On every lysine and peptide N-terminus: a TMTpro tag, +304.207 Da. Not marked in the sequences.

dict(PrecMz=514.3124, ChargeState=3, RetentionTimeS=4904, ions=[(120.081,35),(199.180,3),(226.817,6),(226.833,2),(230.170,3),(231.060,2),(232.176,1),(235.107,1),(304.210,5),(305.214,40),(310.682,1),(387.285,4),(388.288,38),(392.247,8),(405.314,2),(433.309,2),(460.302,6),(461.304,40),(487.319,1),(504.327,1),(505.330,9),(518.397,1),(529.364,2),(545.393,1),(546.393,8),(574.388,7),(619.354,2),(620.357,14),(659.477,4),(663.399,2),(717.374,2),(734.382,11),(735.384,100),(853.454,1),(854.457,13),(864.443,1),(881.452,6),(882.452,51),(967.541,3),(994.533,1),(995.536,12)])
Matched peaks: none made
Interpretation: unassigned
Observed mass: 1539.915 Da

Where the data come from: Protease used: trypsin. Instrument for these spectra: Orbitrap Fusion Lumos.